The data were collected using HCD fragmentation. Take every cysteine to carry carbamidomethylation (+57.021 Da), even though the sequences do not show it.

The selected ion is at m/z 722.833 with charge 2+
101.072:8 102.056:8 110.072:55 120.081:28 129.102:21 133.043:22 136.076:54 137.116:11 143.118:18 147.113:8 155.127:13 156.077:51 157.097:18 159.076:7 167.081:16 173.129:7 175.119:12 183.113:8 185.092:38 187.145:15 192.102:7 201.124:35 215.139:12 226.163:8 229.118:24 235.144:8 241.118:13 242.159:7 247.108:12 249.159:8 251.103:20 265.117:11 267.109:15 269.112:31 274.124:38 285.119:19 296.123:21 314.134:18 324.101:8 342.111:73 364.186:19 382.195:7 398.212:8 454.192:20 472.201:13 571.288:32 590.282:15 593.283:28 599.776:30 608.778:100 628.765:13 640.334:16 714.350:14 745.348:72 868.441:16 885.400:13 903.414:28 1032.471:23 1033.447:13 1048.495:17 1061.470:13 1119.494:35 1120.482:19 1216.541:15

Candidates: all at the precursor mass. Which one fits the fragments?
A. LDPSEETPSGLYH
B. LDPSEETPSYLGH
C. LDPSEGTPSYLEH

Final answer: C, LDPSEGTPSYLEH.

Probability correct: 99%
Assignments: 102.056 = E immonium, 110.072 = H immonium, 136.076 = Y immonium, 156.077 = y1, 157.097 = int PS-CO, 159.076 = int GT, 167.081 = int PS-H2O, 185.092 = int PS, 201.124 = a2, 229.118 = b2, 251.103 = int SY, 267.109 = y2-H2O, 285.119 = y2, 296.123 = int PSE-H2O, 314.134 = int PSE, 364.186 = int SYL, 472.201 = int PSEGT, 590.282 = int PSYLE, 599.776 = y11-H2O++, 608.778 = y11++, 745.348 = y6, 903.414 = y8, 1032.471 = y9, 1119.494 = y10, 1216.541 = y11